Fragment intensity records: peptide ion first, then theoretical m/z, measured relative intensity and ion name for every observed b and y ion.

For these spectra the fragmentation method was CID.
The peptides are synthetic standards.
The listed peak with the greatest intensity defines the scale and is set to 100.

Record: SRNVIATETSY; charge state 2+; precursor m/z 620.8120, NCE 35
182.081 6.73% y1
244.140 0.89% b2
269.113 27.37% y2
321.190 0.10% b6^2+
358.183 1.33% b3
370.161 19.71% y3
371.714 0.38% b7^2+
436.235 3.21% b8^2+
457.252 23.40% b4
486.759 12.16% b9^2+
499.203 38.13% y4
530.275 46.58% b10^2+
570.336 100.00% b5
577.296 0.11% y10^2+
600.251 36.79% y5
641.373 65.92% b6
671.288 51.27% y6
742.421 57.08% b7
784.372 16.31% y7
871.463 49.71% b8
883.441 0.84% y8
972.511 48.54% b9
997.484 2.17% y9
1059.543 25.42% b10
1153.585 0.09% y10

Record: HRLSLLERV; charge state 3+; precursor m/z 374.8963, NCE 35
118.086 0.69% y1
137.597 0.05% y2^2+
147.587 8.10% b2^2+
202.119 0.21% y3^2+
204.129 6.08% b3^2+
247.645 33.69% b4^2+
258.661 20.45% y4^2+
274.187 19.47% y2
294.167 9.45% b2
304.187 59.18% b5^2+
315.203 4.41% y5^2+
358.719 1.41% y6^2+
360.729 44.65% b6^2+
403.230 96.78% y3
407.251 1.82% b3
415.261 1.06% y7^2+
425.251 20.29% b7^2+
493.311 37.35% y8^2+
494.283 29.57% b4
503.301 4.34% b8^2+
516.314 100.00% y4
607.367 34.69% b5
629.398 12.65% y5
716.430 5.39% y6
720.452 2.55% b6
829.514 2.55% y7
849.494 0.68% b7

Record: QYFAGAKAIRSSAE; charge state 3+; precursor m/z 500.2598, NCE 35
148.060 10.73% y1
219.098 7.01% y2
275.135 4.07% y5^2+
292.129 3.83% b2
306.130 0.62% y3
331.677 2.33% y6^2+
367.196 12.76% y7^2+
393.162 4.44% y4
419.216 0.61% b8^2+
431.243 22.63% y8^2+
439.198 3.52% b3
466.762 16.08% y9^2+
475.758 3.35% b9^2+
510.235 0.80% b4
530.791 61.08% y11^2+
549.263 19.54% y5
553.809 2.00% b10^2+
567.256 1.91% b5
597.325 3.54% b11^2+
604.325 100.00% y12^2+
638.293 2.80% b6
640.841 2.16% b12^2+
662.347 21.22% y6
676.359 24.24% b13^2+
685.857 7.10% y13^2+
733.384 33.76% y7
766.388 1.21% b7
837.425 0.55% b8
861.479 0.76% y8
989.537 0.25% y10

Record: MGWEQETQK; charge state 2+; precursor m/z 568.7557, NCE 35
189.069 5.60% b2
253.134 0.87% y4^2+
275.171 5.04% y2
317.164 1.77% y5^2+
375.149 34.96% b3
376.219 32.35% y3
474.725 82.52% y7^2+
503.235 15.82% y8^2+
504.191 38.31% b4
505.262 39.97% y4
632.250 13.82% b5
633.320 72.17% y5
761.292 19.76% b6
762.363 100.00% y6
862.340 7.49% b7
948.442 26.03% y7
990.399 17.47% b8
1005.464 54.25% y8

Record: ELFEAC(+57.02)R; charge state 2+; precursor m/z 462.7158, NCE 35
175.119 9.59% y1
243.134 8.96% b2
268.118 0.40% y4^2+
335.150 35.64% y2
341.652 57.23% y5^2+
390.202 3.59% b3
398.195 0.97% y6^2+
406.187 100.00% y3
519.245 2.50% b4
535.229 52.54% y4
590.282 1.60% b5
682.298 31.79% y5
750.313 0.42% b6

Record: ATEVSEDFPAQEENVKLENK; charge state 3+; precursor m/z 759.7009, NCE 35
261.156 1.36% y2
302.135 3.63% b3
316.192 0.83% y5^2+
390.198 0.57% y3
401.203 5.33% b4
487.269 0.92% y8^2+
488.235 2.13% b5
503.282 1.82% y4
551.791 1.70% y9^2+
615.820 3.14% y10^2+
617.278 3.52% b6
631.377 1.96% y5
651.338 1.76% y11^2+
699.865 28.03% y12^2+
730.446 1.30% y6
732.305 9.53% b7
773.399 19.85% y13^2+
830.912 27.88% y14^2+
844.489 0.63% y7
879.373 4.47% b8
887.910 0.19% b16^2+
895.434 30.00% y15^2+
938.950 100.00% y16^2+
944.452 1.05% b17^2+
973.531 1.71% y8
976.426 0.20% b9
988.484 40.43% y17^2+
1008.973 1.99% b18^2+
1047.463 0.87% b10
1053.005 29.66% y18^2+
1065.995 0.59% b19^2+
1103.529 0.26% y19^2+
1175.521 0.76% b11
1230.632 0.45% y10
1304.564 0.08% b12
1398.722 0.14% y12
1545.791 0.05% y13

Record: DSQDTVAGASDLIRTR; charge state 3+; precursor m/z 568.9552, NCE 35
175.119 1.95% y1
203.066 3.87% b2
273.180 0.17% y4^2+
276.167 0.24% y2
329.722 0.66% y5^2+
331.125 1.82% b3
387.235 1.63% y6^2+
430.751 2.73% y7^2+
432.268 0.12% y3
446.152 3.72% b4
466.270 3.05% y8^2+
494.780 27.08% y9^2+
530.299 51.42% y10^2+
545.352 1.24% y4
547.199 7.46% b5
579.833 19.95% y11^2+
630.357 34.03% y12^2+
646.268 4.04% b6
658.436 0.57% y5
687.870 100.00% y13^2+
717.305 4.32% b7
751.900 52.69% y14^2+
765.873 0.24% b15^2+
773.463 0.11% y6
774.326 0.50% b8
795.416 0.40% y15^2+
845.364 0.35% b9
860.495 0.04% y7
932.396 0.19% b10
1047.422 0.05% b11
1160.507 0.02% b12

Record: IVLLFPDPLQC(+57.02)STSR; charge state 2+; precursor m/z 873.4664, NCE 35
262.151 0.14% y2
326.244 7.31% b3
363.199 0.51% y3
426.206 0.07% y7^2+
439.328 6.22% b4
450.231 0.60% y4
474.732 3.56% y8^2+
580.772 6.58% y10^2+
586.396 24.74% b5
610.261 2.53% y5
654.306 13.46% y11^2+
683.449 1.67% b6
710.848 8.02% y12^2+
738.320 1.94% y6
767.390 14.72% y13^2+
798.476 1.72% b7
816.924 1.27% y14^2+
851.404 1.90% y7
895.529 0.48% b8
948.457 9.70% y8
1008.613 0.72% b9
1063.484 3.21% y9
1136.671 1.93% b10
1160.536 100.00% y10
1296.702 0.79% b11
1307.605 21.74% y11
1383.734 1.07% b12
1420.689 1.94% y12
1484.782 0.32% b13
1533.773 0.84% y13
1571.814 0.54% b14

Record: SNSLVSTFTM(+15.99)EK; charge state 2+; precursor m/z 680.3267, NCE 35
202.082 2.30% b2
276.155 1.84% y2
289.114 4.08% b3
402.198 7.91% b4
423.191 8.95% y3
479.731 0.40% y8^2+
501.267 26.71% b5
524.238 16.05% y4
536.273 0.61% y9^2+
579.789 2.96% y10^2+
588.299 6.76% b6
671.307 52.98% y5
689.346 0.99% b7
772.355 15.50% y6
836.415 2.61% b8
859.387 100.00% y7
937.463 1.90% b9
958.455 38.92% y8
1071.539 6.56% y9
1084.498 1.62% b10
1158.571 9.83% y10
1213.541 2.42% b11

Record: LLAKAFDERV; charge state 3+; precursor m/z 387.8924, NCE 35
118.086 0.01% y1
202.119 0.01% y3^2+
227.175 7.98% b2
249.176 0.04% b5^2+
259.632 0.13% y4^2+
274.187 0.24% y2
298.213 0.12% b3
322.710 0.34% b6^2+
333.166 0.23% y5^2+
368.685 0.14% y6^2+
380.224 0.22% b7^2+
403.230 3.21% y3
426.307 0.06% b4
432.732 1.52% y7^2+
444.745 0.04% b8^2+
468.251 100.00% y8^2+
497.345 0.07% b5
518.257 0.99% y4
522.795 0.14% b9^2+
524.793 16.65% y9^2+
644.413 0.10% b6
665.325 0.64% y5
736.362 2.40% y6
759.440 0.03% b7
864.457 0.02% y7
1048.579 0.01% y9

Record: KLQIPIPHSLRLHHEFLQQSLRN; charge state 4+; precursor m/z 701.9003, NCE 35
242.168 10.89% b4^2+
242.186 10.89% b2
245.143 1.77% y4^2+
289.162 1.04% y2
290.694 0.50% b5^2+
309.172 1.34% y5^2+
309.864 1.51% b8^3+
338.875 3.75% b9^3+
347.237 0.38% b6^2+
370.245 4.55% b3
373.201 4.54% y6^2+
402.246 4.23% y3
424.555 3.14% y10^3+
428.603 3.60% b11^3+
429.743 3.48% y7^2+
464.292 5.17% b8^2+
466.298 7.60% b12^3+
470.241 4.10% y11^3+
483.329 16.36% b4
489.278 23.35% y4
503.277 4.68% y8^2+
507.808 5.98% b9^2+
511.984 2.86% b13^3+
557.670 20.20% b14^3+
564.350 5.67% b10^2+
567.799 5.59% y9^2+
580.382 8.14% b5
597.664 6.11% y14^3+
600.685 100.00% b15^3+
617.337 30.18% y5
626.675 9.49% y15^3+
636.328 46.12% y10^2+
642.401 13.26% b11^2+
649.707 52.83% b16^3+
672.361 25.12% y16^3+
687.402 67.14% b17^3+
693.466 71.53% b6
704.712 18.53% y17^3+
704.858 18.53% y11^2+
745.395 33.67% y6
761.400 10.58% y12^2+
767.472 29.39% b13^2+
772.774 30.91% b19^3+
774.757 84.77% y19^3+
790.519 10.66% b7
801.785 11.94% b20^3+
812.452 39.14% y20^3+
836.002 15.64% b14^2+
839.450 11.10% y13^2+
839.480 11.10% b21^3+
855.138 11.28% y21^3+
858.479 57.91% y7
891.513 55.08% b22^3+
892.833 94.14% y22^3+
895.992 11.88% y14^2+
939.508 26.98% y15^2+
1005.548 22.66% y8
1008.038 10.97% y16^2+
1014.609 3.35% b9
1030.599 12.31% b17^2+
1056.564 35.94% y17^2+
1094.629 5.72% b18^2+
1127.693 0.58% b10
1134.590 8.09% y9
1158.658 2.27% b19^2+
1161.633 39.31% y19^2+
1218.175 5.15% y20^2+
1271.649 2.17% y10
1282.204 0.78% y21^2+
1336.767 0.22% b22^2+
1521.792 0.26% y12
1533.938 0.24% b13

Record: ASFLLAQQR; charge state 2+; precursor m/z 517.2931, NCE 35
159.076 0.60% b2
175.119 5.17% y1
303.178 26.39% y2
306.145 11.46% b3
308.182 0.27% y5^2+
364.724 1.32% y6^2+
419.229 31.84% b4
431.236 37.40% y3
438.259 34.59% y7^2+
481.775 1.76% y8^2+
502.273 100.00% y4
532.313 42.63% b5
603.350 28.32% b6
615.357 55.96% y5
728.441 18.29% y6
731.409 16.11% b7
859.467 10.52% b8
875.510 3.09% y7
962.542 0.10% y8

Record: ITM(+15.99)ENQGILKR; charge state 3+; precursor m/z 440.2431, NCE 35
152.111 1.52% y2^2+
175.119 0.97% y1
208.653 0.43% y3^2+
215.139 9.85% b2
265.195 0.30% y4^2+
293.705 1.38% y5^2+
303.214 1.26% y2
357.735 0.46% y6^2+
362.174 0.91% b3
414.756 3.66% y7^2+
416.298 3.49% y3
479.277 15.58% y8^2+
491.217 0.83% b4
529.382 0.88% y4
552.795 100.00% y9^2+
572.805 1.66% b10^2+
586.404 2.96% y5
603.319 84.18% y10^2+
605.260 1.01% b5
714.462 0.24% y6
733.319 0.25% b6
790.340 0.50% b7
828.505 0.39% y7
903.424 0.16% b8
957.548 0.07% y8
1016.508 0.02% b9